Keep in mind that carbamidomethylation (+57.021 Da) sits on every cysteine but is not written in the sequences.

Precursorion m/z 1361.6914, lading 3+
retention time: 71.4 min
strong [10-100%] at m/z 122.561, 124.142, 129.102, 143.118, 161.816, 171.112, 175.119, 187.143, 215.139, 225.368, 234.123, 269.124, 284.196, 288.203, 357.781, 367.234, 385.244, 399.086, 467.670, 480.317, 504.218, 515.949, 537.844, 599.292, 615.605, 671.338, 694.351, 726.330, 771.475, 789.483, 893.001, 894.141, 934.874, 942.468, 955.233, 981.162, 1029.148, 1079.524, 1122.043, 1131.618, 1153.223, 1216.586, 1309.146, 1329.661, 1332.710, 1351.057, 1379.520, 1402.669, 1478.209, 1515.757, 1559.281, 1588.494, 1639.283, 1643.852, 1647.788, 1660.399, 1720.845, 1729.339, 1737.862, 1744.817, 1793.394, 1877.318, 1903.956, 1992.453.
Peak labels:
143.118	a2+
171.112	b2+
175.119	y1+
187.143	int(LT-CO)
215.139	int(LT)
284.196	b3+
288.203	y2+
367.234	b4-H2O+
385.244	b4+
480.317	b5-H2O+
694.351	y5+
771.475	b7-H2O+
789.483	b7+
942.468	y7+
1079.524	y8+
1216.586	y9+
1332.710	b23-NH3++
1402.669	y10+
1478.209	y23++
1515.757	y11+
1639.283	y26-NH3++
1643.852	y12+
1647.788	y26++
1729.339	y27++
1793.394	y28++
1903.956	y14+
Shortlist: {"GILTLKYPIEHGIITNWDDMEKIWHHTFYNELR": "99%"}
Molecular formula: C190H280N48O51S | Calculated mass: 4082.0513 Da | Precursor mass error: +0.3 ppm | Explained intensity: 60% | Order not shown by the fragments: G1-I2, P8-E10, H11-D19, M20-E21, T27-F28, Y29-E31

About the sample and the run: The biological material was derived from Homo sapiens. The sample: clinical group: histologically normal; time: fetal; material: ovary; extract: basic reversed-phase peptide fractionation; method: basic reversed-phase fractionation, LTQ Orbitrap Elite; fraction: 02. Protein cleavage by trypsin. MS/MS fragmentation: HCD.